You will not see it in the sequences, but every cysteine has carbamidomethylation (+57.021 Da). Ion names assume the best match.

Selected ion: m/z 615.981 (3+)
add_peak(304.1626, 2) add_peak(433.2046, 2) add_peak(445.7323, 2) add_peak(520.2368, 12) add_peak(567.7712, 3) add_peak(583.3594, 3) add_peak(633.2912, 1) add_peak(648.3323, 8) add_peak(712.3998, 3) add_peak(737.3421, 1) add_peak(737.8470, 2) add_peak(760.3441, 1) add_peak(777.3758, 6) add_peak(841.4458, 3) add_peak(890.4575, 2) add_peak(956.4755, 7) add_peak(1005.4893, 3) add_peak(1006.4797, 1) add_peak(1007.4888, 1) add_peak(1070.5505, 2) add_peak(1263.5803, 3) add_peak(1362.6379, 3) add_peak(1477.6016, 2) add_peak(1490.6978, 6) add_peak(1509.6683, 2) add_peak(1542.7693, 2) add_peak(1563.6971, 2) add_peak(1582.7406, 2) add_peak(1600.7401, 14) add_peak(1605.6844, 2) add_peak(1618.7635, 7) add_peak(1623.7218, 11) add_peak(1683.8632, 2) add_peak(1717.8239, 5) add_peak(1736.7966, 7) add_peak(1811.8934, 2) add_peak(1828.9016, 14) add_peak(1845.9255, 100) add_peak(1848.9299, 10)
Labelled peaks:
* 304.16 = y2
* 433.20 = y3
* 445.73 = y7^2+
* 520.24 = y4
* 567.77 = y9^2+
* 583.36 = b5
* 648.33 = y5
* 712.40 = b6
* 737.34 = y12-17^2+
* 737.85 = y12-17^2+ M+1
* 760.34 = y6-17
* 777.38 = y6
* 841.45 = b7
* 890.46 = y7
* 956.48 = b8
* 1005.49 = y8
* 1263.58 = y10
* 1362.64 = y11
* 1490.70 = y12
* 1542.77 = b13
* 1600.74 = y13-18
* 1618.76 = y13
* 1717.82 = y14
* 1845.93 = precursor
Assignment: KVQQVEEDLEKSEER
Match confidence: 99%
Close rivals: none close
PTMs: none; Chemical formula: C76H128N22O31; Monoisotopic mass: 1844.9116 Da; Matched intensity: 77%; Bonds covered: 13 of 14; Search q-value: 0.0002; Order not fixed by the main ion series: E14-R15

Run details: The sample was digested using trypsin. The mass spectrometer was timsTOF Pro.